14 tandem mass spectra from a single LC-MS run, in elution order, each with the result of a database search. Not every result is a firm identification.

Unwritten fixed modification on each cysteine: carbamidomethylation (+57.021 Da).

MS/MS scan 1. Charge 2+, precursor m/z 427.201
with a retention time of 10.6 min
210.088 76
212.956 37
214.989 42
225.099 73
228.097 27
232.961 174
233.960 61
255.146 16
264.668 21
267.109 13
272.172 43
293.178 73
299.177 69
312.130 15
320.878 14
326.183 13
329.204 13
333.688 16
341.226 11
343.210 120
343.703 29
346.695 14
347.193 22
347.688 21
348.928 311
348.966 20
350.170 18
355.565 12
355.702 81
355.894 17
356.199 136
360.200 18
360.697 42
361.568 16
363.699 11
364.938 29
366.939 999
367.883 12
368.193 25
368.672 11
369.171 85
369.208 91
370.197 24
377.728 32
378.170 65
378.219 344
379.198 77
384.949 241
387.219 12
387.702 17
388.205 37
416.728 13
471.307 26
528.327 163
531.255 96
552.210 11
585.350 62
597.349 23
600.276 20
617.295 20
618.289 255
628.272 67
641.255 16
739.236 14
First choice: S(+79.97)TGGKAPR
Confidence: 95%
Elemental formula: C31H57N12O14P | Theoretical neutral mass: 852.3855 Da | Matched intensity: 20% | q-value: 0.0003 | Measured neutral mass: 852.387 Da
Peak assignments: 228.097 [b3-H3PO4]; 255.146 [y2-NH3]; 264.668 [y5++]; 272.172 [y2]; 293.178 [y6++]; 326.183 [y3-NH3]; 343.210 [y3]; 343.703 [y7++]; 378.219 [parent-H3PO4++]; 471.307 [y4]; 528.327 [y5]; 585.350 [y6]

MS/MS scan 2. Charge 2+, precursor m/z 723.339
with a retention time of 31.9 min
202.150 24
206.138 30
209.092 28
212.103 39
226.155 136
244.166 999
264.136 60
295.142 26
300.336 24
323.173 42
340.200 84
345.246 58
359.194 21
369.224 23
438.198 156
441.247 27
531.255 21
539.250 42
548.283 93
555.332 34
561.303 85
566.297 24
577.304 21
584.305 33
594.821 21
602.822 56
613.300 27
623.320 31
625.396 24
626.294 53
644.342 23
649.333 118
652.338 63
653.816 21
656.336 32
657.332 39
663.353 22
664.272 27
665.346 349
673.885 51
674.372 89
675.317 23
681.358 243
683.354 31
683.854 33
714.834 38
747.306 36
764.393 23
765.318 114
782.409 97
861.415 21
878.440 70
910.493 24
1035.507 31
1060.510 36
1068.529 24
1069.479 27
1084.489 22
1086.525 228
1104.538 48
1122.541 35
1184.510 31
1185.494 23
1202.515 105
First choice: (+42.01)-TT(+79.97)PNKTPPGADPK
Confidence: 98%
Elemental formula: C59H97N16O24P | Theoretical neutral mass: 1444.6599 Da | Matched intensity: 56% | Protein's organism: Homo sapiens | Measured neutral mass: 1444.663 Da
Peak assignments: 212.103 [PN internal]; 226.155 [y2-H2O]; 244.166 [y2]; 323.173 [PPGA internal]; 340.200 [PNK internal]; 359.194 [y3]; 438.198 [b4-H3PO4]; 441.247 [PNKT internal]; 561.303 [y11++]; 566.297 [b5-H3PO4]; 584.305 [y6]; 602.822 [y12-H3PO4++]; 663.353 [y7-H2O]; 664.272 [b5]; 681.358 [y7]; 747.306 [b6-H2O]; 764.393 [b7-H3PO4]; 765.318 [b6]; 782.409 [y8]; 910.493 [y9]; 1069.479 [b10-H2O]; 1104.538 [b11-H3PO4]; 1184.510 [b11-H2O]; 1185.494 [b11-NH3]; 1202.515 [b11]

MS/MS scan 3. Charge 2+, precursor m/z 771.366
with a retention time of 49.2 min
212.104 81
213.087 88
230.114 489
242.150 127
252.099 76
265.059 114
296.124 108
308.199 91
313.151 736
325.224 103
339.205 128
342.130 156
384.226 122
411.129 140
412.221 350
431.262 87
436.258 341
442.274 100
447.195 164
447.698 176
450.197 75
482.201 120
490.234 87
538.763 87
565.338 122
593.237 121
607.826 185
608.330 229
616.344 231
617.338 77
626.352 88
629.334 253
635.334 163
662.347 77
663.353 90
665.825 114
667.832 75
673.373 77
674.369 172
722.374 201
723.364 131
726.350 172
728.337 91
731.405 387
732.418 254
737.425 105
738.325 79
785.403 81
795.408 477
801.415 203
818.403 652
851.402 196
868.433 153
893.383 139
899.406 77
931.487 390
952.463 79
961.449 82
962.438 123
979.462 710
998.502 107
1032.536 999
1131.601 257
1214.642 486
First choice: TQT(+79.97)VTISDNANAVK
Confidence: 99%
Elemental formula: C60H105N18O27P | Theoretical neutral mass: 1540.7134 Da | Matched intensity: 45% | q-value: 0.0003 | Protein's organism: Homo sapiens | Measured neutral mass: 1540.717 Da
Peak assignments: 212.104 [b2-H2O]; 213.087 [b2-NH3]; 230.114 [b2]; 313.151 [b3-H3PO4]; 411.129 [b3]; 412.221 [b4-H3PO4]; 431.262 [y4]; 593.237 [b5-H2O]; 607.826 [y12-H3PO4++]; 608.330 [y12-H3PO4++ isotope]; 616.344 [y6]; 626.352 [b6-H3PO4]; 722.374 [parent-H3PO4++]; 818.403 [y8]; 931.487 [y9]; 1032.536 [y10]; 1131.601 [y11]; 1214.642 [y12-H3PO4]

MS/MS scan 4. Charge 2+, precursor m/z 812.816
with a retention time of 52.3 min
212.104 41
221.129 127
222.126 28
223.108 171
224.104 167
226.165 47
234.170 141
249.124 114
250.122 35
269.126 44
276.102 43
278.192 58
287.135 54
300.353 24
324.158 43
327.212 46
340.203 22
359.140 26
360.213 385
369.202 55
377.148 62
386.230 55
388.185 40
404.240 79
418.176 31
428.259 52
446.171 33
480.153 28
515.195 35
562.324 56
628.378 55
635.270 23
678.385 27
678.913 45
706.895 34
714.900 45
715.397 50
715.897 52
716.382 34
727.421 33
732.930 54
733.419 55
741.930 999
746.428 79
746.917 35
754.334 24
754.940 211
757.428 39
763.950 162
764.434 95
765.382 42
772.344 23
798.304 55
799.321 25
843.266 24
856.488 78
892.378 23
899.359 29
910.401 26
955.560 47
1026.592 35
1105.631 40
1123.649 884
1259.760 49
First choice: AGM(+15.99)TSS(+79.97)PDATTGQTFG
Confidence: 65%
Lower-ranked matches: AGM(+15.99)TSSPDAT(+79.97)TGQTFG, probability 10%; AGM(+15.99)TS(+79.97)SPDATTGQTFG, probability 10%; AGM(+15.99)TSSPDATT(+79.97)GQTFG, probability 5%
The site of the modification is ambiguous.
Protein's organism: Homo sapiens | Measured neutral mass: 1623.617 Da
Peak assignments (first sequence): 212.104 [b3-CH4SO]; 223.108 [y2]; 276.102 [b3]; 324.158 [y3]; 359.140 [b4-H2O]; 377.148 [b4]; 446.171 [b5-H2O]; 843.266 [b8]

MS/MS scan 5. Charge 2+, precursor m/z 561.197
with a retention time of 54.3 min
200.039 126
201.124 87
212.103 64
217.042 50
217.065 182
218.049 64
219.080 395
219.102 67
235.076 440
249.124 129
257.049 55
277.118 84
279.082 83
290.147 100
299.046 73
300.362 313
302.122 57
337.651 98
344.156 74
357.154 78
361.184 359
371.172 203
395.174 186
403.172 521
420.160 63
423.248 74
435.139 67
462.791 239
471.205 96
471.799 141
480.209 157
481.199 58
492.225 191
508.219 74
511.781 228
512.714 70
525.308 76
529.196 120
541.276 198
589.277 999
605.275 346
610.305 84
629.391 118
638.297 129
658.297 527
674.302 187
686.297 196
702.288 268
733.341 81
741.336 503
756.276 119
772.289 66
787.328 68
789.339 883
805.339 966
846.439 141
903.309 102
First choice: SM(+15.99)MS(+79.97)PMADR
Confidence: 85%
Lower-ranked matches: SMM(+15.99)S(+79.97)PMADR, probability 15%
The site of the modification is ambiguous.
Elemental formula: C39H69N12O18PS3 | Theoretical neutral mass: 1120.3753 Da | Matched intensity: 37% | Protein's organism: Homo sapiens | Measured neutral mass: 1120.379 Da
Peak assignments (first sequence): 217.065 [b2-H2O]; 235.076 [b2]; 290.147 [y2]; 344.156 [y3-NH3]; 361.184 [y3]; 395.174 [y7-H3PO4++]; 435.139 [b4-H3PO4]; 492.225 [y4]; 529.196 [parent-CH4SO++]; 589.277 [y5]; 658.297 [y6-H3PO4]; 756.276 [y6]; 789.339 [y7-H3PO4]

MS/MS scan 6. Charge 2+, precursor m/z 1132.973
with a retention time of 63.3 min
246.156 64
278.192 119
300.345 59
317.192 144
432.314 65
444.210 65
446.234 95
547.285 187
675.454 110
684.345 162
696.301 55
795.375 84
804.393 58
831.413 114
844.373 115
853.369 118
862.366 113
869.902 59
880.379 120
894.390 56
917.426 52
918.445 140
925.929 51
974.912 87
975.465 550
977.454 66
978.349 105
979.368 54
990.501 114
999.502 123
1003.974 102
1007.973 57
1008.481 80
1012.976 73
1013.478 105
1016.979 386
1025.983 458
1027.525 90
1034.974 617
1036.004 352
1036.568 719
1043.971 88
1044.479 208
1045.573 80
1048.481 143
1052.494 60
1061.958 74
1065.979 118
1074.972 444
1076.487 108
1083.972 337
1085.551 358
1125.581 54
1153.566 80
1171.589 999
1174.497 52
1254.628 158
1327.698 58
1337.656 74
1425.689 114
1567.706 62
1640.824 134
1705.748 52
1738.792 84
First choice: SLGGES(+79.97)SGGTT(+79.97)PVGSFHTEAAR
Confidence: 45%
Lower-ranked matches: SLGGESS(+79.97)GGTT(+79.97)PVGSFHTEAAR, probability 35%; S(+79.97)LGGESSGGTT(+79.97)PVGSFHTEAAR, probability 15%
The site of the modification is ambiguous.
Protein's organism: Homo sapiens | Measured neutral mass: 2263.931 Da
Peak assignments (first sequence): 246.156 [y2]; 317.192 [y3]; 444.210 [b5]; 446.234 [y4]; 547.285 [y5]; 684.345 [y6]; 831.413 [y7]; 918.445 [y8]; 975.465 [y9]; 1083.972 [parent-H3PO4++]; 1171.589 [y11]; 1254.628 [y12-H3PO4]; 1567.706 [y15]

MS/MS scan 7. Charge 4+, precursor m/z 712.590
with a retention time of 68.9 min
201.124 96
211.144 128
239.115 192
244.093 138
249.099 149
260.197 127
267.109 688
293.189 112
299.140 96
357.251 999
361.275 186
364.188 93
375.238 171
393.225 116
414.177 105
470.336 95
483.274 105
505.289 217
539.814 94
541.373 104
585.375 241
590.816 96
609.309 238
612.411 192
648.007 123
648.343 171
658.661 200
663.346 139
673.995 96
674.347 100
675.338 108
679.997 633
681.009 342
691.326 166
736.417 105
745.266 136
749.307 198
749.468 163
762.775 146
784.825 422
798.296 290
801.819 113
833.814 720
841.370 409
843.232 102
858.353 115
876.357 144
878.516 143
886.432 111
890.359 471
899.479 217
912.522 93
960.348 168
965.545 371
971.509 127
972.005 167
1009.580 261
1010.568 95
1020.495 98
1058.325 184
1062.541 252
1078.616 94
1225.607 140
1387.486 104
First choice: QDVVGKT(+79.97)PPSTTVGSHS(+79.97)PPETPVLTR
Confidence: 20%
Lower-ranked matches: QDVVGKT(+79.97)PPS(+79.97)TTVGSHSPPETPVLTR, probability 15%; QDVVGKT(+79.97)PPSTT(+79.97)VGSHSPPETPVLTR, probability 10%; QDVVGKT(+79.97)PPST(+79.97)TVGSHSPPETPVLTR, probability 10%; other, probability 45%
The site of the modification is ambiguous.
Measured neutral mass: 2846.331 Da
Peak assignments (first sequence): 244.093 [b2]; 293.189 [y5++]; 505.289 [y9++]; 585.375 [y5]; 912.522 [y8]; 971.509 [y19-H3PO4++]; 972.005 [y19-H3PO4++ isotope]; 1009.580 [y9]; 1020.495 [y19++]

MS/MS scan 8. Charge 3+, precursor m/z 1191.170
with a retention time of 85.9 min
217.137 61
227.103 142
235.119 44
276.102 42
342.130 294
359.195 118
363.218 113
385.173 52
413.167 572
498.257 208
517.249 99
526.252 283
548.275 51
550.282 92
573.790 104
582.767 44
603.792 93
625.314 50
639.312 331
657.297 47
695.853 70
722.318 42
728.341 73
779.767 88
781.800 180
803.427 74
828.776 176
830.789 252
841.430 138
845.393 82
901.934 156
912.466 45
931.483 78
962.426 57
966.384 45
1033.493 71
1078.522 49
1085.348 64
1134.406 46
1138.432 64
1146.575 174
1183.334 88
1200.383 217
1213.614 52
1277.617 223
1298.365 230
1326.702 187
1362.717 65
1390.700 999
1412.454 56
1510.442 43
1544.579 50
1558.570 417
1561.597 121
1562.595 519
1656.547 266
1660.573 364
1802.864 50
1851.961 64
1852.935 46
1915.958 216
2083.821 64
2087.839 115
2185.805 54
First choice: MLPHAPGVQM(+15.99)QAIPEDAIPEES(+79.97)GDEDEDDPDK
Confidence: 90%
Elemental formula: C145H224N37O62PS2 | Theoretical neutral mass: 3570.4692 Da | Matched intensity: 54% | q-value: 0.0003 | Protein's organism: Homo sapiens | Measured neutral mass: 3570.488 Da
Peak assignments: 217.137 [a2]; 342.130 [PED internal]; 359.195 [y3]; 413.167 [PEDA internal]; 526.252 [PEDAI internal]; 550.282 [b5]; 603.792 [b11++]; 639.312 [b12++]; 695.853 [b13++]; 803.427 [b8]; 828.776 [y14++]; 901.934 [b17++]; 931.483 [b9]; 1078.522 [b10]; 1134.406 [y10]; 1213.614 [b12-CH4SO]; 1277.617 [b12]; 1326.702 [b13-CH4SO]; 1390.700 [b13]; 1412.454 [y12-H2O]; 1558.570 [y14-H3PO4]; 1656.547 [y14]; 1802.864 [b17]; 1915.958 [b18]; 2083.821 [y19-H3PO4]

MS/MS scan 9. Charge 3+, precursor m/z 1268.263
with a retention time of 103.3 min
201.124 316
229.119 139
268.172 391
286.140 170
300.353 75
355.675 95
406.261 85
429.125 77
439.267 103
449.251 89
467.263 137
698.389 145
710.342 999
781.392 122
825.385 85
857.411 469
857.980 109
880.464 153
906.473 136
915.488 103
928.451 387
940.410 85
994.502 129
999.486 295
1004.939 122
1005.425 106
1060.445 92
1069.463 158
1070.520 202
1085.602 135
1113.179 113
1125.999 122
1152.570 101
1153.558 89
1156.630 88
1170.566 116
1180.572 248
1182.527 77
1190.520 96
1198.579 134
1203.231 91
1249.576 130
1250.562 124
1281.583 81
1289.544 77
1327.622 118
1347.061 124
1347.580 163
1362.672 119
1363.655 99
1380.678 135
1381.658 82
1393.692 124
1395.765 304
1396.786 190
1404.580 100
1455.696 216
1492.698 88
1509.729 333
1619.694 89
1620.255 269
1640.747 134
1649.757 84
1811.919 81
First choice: AGLGPAPGTES(+79.97)PQAEFWTDGQTEPAAAGLGVETERPK
Confidence: 40%
Lower-ranked matches: AGLGPAPGTESPQAEFWTDGQT(+79.97)EPAAAGLGVETERPK, probability 10%; AGLGPAPGTESPQAEFWT(+79.97)DGQTEPAAAGLGVETERPK, probability 5%; other, probability 45%
The site of the modification is ambiguous.
Measured neutral mass: 3801.767 Da
Peak assignments (first sequence): 439.267 [a6]; 449.251 [b6-H2O]; 467.263 [b6]; 698.389 [y14++]; 915.488 [y8]; 1085.602 [y10]; 1156.630 [y11]; 1180.572 [y22++]; 1395.765 [y14]; 1492.698 [b16-H3PO4]; 1620.255 [y30++]

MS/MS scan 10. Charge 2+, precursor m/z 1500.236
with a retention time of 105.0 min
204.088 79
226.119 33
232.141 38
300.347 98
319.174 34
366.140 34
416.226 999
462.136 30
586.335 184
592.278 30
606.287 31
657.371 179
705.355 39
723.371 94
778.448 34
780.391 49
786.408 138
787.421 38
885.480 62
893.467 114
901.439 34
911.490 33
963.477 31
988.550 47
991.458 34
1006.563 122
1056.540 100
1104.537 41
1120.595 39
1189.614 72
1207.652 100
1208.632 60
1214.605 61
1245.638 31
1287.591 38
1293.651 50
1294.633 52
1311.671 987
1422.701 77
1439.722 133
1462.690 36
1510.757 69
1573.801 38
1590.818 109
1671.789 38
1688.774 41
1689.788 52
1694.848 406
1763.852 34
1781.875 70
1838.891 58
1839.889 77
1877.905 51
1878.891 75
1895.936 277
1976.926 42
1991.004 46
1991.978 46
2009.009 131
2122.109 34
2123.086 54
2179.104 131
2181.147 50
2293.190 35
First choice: VEGGS(+79.97)PTLGLLGGSPSAQPGTGNVEAGIPSGR
Confidence: 95%
Elemental formula: C123H204N37O48P | Theoretical neutral mass: 2998.4397 Da | Matched intensity: 85% | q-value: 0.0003 | Protein's organism: Homo sapiens | Measured neutral mass: 2998.457 Da
Peak assignments: 226.119 [QP internal]; 232.141 [y2]; 319.174 [y3]; 416.226 [y4]; 586.335 [y6]; 657.371 [y7]; 723.371 [b8-H3PO4]; 780.391 [b9-H3PO4]; 786.408 [y8]; 885.480 [y9]; 893.467 [b10-H3PO4]; 991.458 [b10]; 1006.563 [b11-H3PO4]; 1056.540 [y11]; 1104.537 [b11]; 1120.595 [b13-H3PO4]; 1207.652 [b14-H3PO4]; 1214.605 [y13]; 1245.638 [y27++]; 1287.591 [b14-H2O]; 1293.651 [y14-H2O]; 1294.633 [y14-NH3]; 1311.671 [y14]; 1422.701 [y15-NH3]; 1439.722 [y15]; 1510.757 [y16]; 1590.818 [b18-H3PO4]; 1671.789 [b18-NH3]; 1688.774 [b18]; 1689.788 [b18 isotope]; 1694.848 [y18]; 1763.852 [y19-H2O]; 1781.875 [y19]; 1838.891 [y20]; 1839.889 [y20 isotope]; 1877.905 [y21-H2O]; 1878.891 [y21-NH3]; 1895.936 [y21]; 1991.004 [y22-H2O]; 1991.978 [y22-NH3]; 2009.009 [y22]; 2122.109 [y23]; 2179.104 [y24]

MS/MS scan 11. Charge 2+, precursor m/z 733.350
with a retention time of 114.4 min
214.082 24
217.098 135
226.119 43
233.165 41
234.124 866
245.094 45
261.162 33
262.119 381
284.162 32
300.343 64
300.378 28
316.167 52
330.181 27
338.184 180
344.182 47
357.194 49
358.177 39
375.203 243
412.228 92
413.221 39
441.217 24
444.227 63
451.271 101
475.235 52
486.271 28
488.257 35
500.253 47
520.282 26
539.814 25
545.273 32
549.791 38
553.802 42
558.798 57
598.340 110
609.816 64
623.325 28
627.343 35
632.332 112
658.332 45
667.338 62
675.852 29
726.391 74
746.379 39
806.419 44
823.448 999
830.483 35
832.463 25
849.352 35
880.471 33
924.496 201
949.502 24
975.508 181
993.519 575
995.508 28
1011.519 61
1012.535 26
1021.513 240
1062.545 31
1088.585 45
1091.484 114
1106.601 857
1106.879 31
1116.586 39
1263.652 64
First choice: NFLS(+79.97)TPQFLYR
Confidence: 99%
Elemental formula: C66H97N16O20P | Theoretical neutral mass: 1464.6803 Da | Matched intensity: 72% | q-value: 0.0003 | Protein's organism: Homo sapiens | Measured neutral mass: 1464.685 Da
Peak assignments: 226.119 [PQ internal]; 233.165 [FL-CO internal]; 234.124 [a2]; 245.094 [b2-NH3]; 261.162 [FL internal]; 262.119 [b2]; 338.184 [y2]; 357.194 [b3-H2O]; 358.177 [b3-NH3]; 375.203 [b3]; 412.228 [y6++]; 444.227 [b4-H3PO4]; 451.271 [y3]; 486.271 [PQFL internal]; 545.273 [b5-H3PO4]; 553.802 [y9-H3PO4++]; 598.340 [y4]; 627.343 [y10-H3PO4++]; 726.391 [y5]; 806.419 [y6-NH3]; 823.448 [y6]; 924.496 [y7]; 993.519 [y8-H3PO4]; 1091.484 [y8]; 1106.601 [y9-H3PO4]

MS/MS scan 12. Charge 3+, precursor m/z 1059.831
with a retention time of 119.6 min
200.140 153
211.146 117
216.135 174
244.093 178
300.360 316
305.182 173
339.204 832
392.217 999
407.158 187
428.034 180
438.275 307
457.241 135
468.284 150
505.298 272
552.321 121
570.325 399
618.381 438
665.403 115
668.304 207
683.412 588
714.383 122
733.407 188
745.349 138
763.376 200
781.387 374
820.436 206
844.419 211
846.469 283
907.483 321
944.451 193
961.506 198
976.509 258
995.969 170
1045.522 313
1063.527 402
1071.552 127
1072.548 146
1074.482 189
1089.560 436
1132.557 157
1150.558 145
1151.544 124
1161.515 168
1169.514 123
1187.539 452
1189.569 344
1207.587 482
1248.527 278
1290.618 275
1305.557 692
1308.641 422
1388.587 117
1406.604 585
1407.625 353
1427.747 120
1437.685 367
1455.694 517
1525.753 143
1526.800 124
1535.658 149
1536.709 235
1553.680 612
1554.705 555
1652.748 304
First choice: SKS(+79.97)ATLLYDQPLQVFTGSSS(+79.97)SSDLISGTK
Confidence: 55%
Lower-ranked matches: SKSAT(+79.97)LLYDQPLQVFTGSSS(+79.97)SSDLISGTK, probability 25%; SKS(+79.97)ATLLYDQPLQVFTGSSSS(+79.97)SDLISGTK, probability 10%
The site of the modification is ambiguous.
Protein's organism: Homo sapiens | Measured neutral mass: 3176.471 Da
Peak assignments (first sequence): 211.146 [PL internal]; 216.135 [b2]; 244.093 [DQ internal]; 305.182 [y3]; 339.204 [QPL internal]; 392.217 [y4]; 407.158 [YDQ internal]; 438.275 [PLQV internal]; 457.241 [b5-H3PO4]; 505.298 [y5]; 570.325 [b6-H3PO4]; 618.381 [y6]; 668.304 [b6]; 683.412 [b7-H3PO4]; 714.383 [b13-H3PO4++]; 733.407 [y7]; 763.376 [b13++]; 781.387 [b7]; 820.436 [y8]; 846.469 [b8-H3PO4]; 907.483 [y9]; 944.451 [b8]; 961.506 [b9-H3PO4]; 976.509 [y10-H3PO4]; 995.969 [y19++]; 1063.527 [y11-H3PO4]; 1074.482 [y10]; 1089.560 [b10-H3PO4]; 1150.558 [y12-H3PO4]; 1161.515 [y11]; 1169.514 [b10-H2O]; 1187.539 [b10]; 1207.587 [y13-H3PO4]; 1248.527 [y12]; 1305.557 [y13]; 1308.641 [y14-H3PO4]; 1388.587 [y14-H2O]; 1406.604 [y14]; 1427.747 [b13-H3PO4]; 1455.694 [y15-H3PO4]; 1525.753 [b13]; 1526.800 [b14-H3PO4]; 1535.658 [y15-H2O]; 1536.709 [y28-H2O++]; 1553.680 [y15]; 1652.748 [y16]

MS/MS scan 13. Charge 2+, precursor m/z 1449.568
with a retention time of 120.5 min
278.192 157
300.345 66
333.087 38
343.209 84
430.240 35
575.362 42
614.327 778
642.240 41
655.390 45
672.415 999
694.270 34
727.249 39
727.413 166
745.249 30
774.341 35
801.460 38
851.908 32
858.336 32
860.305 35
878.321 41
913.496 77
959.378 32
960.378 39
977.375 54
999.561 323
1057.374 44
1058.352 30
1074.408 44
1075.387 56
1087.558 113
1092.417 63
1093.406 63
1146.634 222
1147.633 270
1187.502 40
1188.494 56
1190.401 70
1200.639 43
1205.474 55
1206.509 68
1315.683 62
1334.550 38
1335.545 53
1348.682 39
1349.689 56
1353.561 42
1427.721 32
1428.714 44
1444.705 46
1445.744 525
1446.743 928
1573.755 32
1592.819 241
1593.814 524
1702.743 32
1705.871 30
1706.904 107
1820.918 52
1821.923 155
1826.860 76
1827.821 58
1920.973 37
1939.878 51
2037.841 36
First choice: EECGDT(+79.97)ALS(+79.97)SDEEDLSSWLPSSPAR
Confidence: 40%
Lower-ranked matches: EECGDTALS(+79.97)S(+79.97)DEEDLSSWLPSSPAR, probability 30%; EECGDT(+79.97)ALSS(+79.97)DEEDLSSWLPSSPAR, probability 30%
The site of the modification is ambiguous.
Protein's organism: Homo sapiens | Measured neutral mass: 2897.121 Da
Peak assignments (first sequence): 343.209 [y3]; 430.240 [y4]; 614.327 [y6]; 727.413 [y7]; 745.249 [b7-H3PO4]; 858.336 [b8-H3PO4]; 913.496 [y8]; 1087.558 [y10]; 1200.639 [y11]; 1315.683 [y12]; 1444.705 [y13]; 1573.755 [y14]

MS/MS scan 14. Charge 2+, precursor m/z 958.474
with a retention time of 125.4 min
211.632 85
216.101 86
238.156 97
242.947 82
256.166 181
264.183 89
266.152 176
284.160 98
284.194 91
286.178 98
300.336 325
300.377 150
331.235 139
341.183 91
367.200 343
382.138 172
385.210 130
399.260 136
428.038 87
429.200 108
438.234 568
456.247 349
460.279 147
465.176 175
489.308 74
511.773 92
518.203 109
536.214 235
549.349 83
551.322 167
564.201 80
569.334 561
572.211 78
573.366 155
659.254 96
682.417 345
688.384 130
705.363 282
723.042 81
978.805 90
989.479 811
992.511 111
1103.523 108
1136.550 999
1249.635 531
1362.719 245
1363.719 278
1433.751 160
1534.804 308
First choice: S(+79.97)TITALLFGEDDLEALK
Confidence: 75%
Lower-ranked matches: ST(+79.97)ITALLFGEDDLEALK, probability 20%
The site of the modification is ambiguous.
Protein's organism: Homo sapiens | Measured neutral mass: 1914.933 Da
Peak assignments (first sequence): 284.160 [b3-H3PO4]; 286.178 [ITA internal]; 331.235 [y3]; 382.138 [b3]; 385.210 [b4-H3PO4]; 399.260 [ITAL internal]; 429.200 [DLEA internal]; 456.247 [b5-H3PO4]; 460.279 [y4]; 465.176 [b4-H2O]; 536.214 [b5-H2O]; 569.334 [b6-H3PO4]; 573.366 [y5]; 682.417 [b7-H3PO4]; 688.384 [y6]; 989.479 [y9]; 1136.550 [y10]; 1249.635 [y11]; 1362.719 [y12]; 1363.719 [y12 isotope]; 1433.751 [y13]; 1534.804 [y14]

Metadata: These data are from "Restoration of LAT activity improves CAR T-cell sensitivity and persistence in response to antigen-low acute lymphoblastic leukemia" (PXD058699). The sample derives from Homo sapiens. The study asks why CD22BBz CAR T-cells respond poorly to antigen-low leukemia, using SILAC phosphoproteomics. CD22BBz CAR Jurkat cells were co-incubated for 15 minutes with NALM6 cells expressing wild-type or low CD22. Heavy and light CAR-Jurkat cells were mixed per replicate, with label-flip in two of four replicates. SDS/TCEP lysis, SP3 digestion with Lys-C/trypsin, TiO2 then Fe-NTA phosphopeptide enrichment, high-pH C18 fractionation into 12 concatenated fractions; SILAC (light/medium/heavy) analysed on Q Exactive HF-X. Conditions of this sample: strain: Jurkat (CD22BBz CAR clone) co-incubated with NALM6; material: cells; time: 15 min co-incubation; extract: phosphopeptides (TiO2 and Fe-NTA enrichment); fraction: high pH fraction 11. Proteolysis: trypsin. MS/MS on Q Exactive HF-X, fragmentation by HCD.